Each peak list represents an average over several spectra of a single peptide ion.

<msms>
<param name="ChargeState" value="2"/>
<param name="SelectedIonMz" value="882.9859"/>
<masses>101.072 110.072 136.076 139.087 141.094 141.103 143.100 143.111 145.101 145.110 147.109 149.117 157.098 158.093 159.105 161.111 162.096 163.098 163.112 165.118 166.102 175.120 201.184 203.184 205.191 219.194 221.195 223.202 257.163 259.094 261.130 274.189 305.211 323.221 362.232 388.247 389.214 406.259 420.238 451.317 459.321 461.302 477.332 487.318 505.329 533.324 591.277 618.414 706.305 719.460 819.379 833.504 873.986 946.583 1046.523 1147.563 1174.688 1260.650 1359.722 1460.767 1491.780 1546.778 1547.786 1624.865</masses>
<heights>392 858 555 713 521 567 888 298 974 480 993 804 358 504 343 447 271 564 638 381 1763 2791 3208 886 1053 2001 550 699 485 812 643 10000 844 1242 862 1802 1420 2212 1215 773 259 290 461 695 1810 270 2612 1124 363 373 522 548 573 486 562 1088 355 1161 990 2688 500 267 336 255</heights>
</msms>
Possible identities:
1) (itraq8)-TVLTNLLDSDDVR | near certain, 99%
Mods: an iTRAQ 8-plex tag on the N-terminus; Chemical formula: C68[13C]7H129N20[15N]O27; Theoretical neutral mass: 1763.9572 Da; Matched intensity: 50%; Protein match: 3-phosphoshikimate 1-carboxyvinyltransferase (aroA, P0A6D3); Taxon: Escherichia coli; Order not fixed by the main ion series: S9-D10
Assignments: y1 = 175.120, y2 = 274.189, y3 = 389.214, y5 = 591.277, y6 = 706.305, y7 = 819.379, y9 = 1046.523, y10 = 1147.563, y11 = 1260.650, y12 = 1359.722, b1 = 406.259, b2 = 505.329, b3 = 618.414, b4 = 719.460, b5 = 833.504, b6 = 946.583, b8 = 1174.688, b11 = 1491.780, y1-NH3 = 158.093, y2-NH3 = 257.163, b2-H2O = 487.318, a2 = 477.332, precursor-H2O 2+ = 873.986, cleaved tag = 305.211

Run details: This one is from Escherichia coli. MS/MS fragmentation: HCD.